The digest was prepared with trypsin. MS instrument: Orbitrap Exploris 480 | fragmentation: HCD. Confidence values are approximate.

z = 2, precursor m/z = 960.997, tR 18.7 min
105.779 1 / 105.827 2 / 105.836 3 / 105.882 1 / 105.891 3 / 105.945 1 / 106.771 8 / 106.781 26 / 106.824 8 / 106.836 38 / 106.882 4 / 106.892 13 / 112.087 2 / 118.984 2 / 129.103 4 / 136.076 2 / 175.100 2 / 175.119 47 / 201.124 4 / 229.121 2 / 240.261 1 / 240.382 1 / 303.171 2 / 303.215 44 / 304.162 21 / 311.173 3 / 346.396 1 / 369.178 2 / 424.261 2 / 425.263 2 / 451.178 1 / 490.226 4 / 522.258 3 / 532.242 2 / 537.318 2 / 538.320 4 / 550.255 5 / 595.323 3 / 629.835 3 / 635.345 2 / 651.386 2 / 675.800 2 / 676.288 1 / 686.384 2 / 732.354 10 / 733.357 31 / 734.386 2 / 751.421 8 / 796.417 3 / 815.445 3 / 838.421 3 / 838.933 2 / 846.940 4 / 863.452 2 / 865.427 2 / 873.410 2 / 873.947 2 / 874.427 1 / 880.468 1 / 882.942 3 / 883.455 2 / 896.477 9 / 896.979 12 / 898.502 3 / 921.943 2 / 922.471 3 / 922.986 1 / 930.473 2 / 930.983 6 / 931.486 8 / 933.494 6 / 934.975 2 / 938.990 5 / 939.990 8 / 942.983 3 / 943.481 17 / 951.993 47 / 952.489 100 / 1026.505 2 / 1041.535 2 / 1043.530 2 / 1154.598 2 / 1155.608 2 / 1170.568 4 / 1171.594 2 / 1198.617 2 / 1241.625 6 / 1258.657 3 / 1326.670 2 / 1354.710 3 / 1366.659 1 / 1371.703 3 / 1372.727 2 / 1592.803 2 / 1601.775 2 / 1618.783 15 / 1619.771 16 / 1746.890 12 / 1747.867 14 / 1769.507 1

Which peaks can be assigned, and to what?
Imm-R-17 112.087
Imm-Y 136.076
y1 175.119
a2 201.124
b2 229.121
y2 303.215
b4-18 369.178
y7^2 522.258
b5-18 532.242
b5 550.255
y4 595.323
y9^2 629.835
y10^2 686.384
b7-18 732.354
y5-17 734.386
y5 751.421
y12^2 796.417
y13-17^2 838.421
y13^2 846.940
y6-17 863.452
b14-17^2 865.427
b14^2 873.947
y6 880.468
y14^2 896.477
y14^2 M+1 896.979
parent-18^2 951.993
parent-17^2 952.489
y7-17 1026.505
b9 1041.535
y7 1043.530
y8-17 1154.598
y8-17 M+1 1155.608
b10 1170.568
y9-17 1241.625
y9 1258.657
b11 1326.670
y10-17 1354.710
b13-17 1601.775
b13 1618.783
b14 1746.890

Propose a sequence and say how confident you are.
EVTGYISKYERYEKR 99%